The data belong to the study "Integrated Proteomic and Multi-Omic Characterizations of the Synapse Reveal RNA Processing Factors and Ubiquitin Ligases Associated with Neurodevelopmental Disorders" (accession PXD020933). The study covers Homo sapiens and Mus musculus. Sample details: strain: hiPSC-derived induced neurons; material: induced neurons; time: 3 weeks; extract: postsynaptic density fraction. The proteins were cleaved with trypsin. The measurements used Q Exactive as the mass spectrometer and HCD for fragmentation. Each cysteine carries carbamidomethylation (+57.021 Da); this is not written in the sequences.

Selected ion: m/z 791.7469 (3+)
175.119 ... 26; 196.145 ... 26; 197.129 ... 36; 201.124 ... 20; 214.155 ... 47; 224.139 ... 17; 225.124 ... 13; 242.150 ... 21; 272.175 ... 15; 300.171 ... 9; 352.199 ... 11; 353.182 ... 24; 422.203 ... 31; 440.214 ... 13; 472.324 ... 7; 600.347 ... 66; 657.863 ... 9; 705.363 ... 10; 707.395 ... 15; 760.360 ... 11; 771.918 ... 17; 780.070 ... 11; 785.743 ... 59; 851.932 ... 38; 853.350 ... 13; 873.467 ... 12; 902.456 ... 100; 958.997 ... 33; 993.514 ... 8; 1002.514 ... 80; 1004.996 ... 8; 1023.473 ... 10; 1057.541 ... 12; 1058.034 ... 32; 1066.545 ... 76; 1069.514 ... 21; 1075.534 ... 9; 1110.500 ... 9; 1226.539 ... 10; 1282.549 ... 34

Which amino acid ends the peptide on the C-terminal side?
R = arginine.

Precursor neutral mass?
Evaluating 3 × (m/z − 1.00728) gives 2372.219 Da.

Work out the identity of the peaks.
{"y1": 175.12, "y4": 472.32, "y11²⁺": 600.35, "y12²⁺": 657.86, "y13²⁺": 707.40, "y14²⁺": 771.92, "y15²⁺": 851.93, "y16²⁺": 902.46, "y17²⁺": 959.00, "y18²⁺": 1002.51, "y19²⁺": 1066.55, "b2": 242.15, "y18-H2O²⁺": 993.51, "y19-H2O²⁺": 1057.54, "y19-NH3²⁺": 1058.03, "b2-H2O": 224.14, "b2-NH3": 225.12, "b3-H2O": 352.20, "b3-NH3": 353.18, "b4-NH3": 440.21, "a2": 214.16, "parent-H2O³⁺": 785.74, "internal SL": 201.12}

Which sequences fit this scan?
  QIQSLTCEVDGLRGTNEALLR | 99%

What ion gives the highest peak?
m/z 902.456 is identified as y16²⁺, representing the last 16 residues (TCEVDGLRGTNEALLR), charge 2+.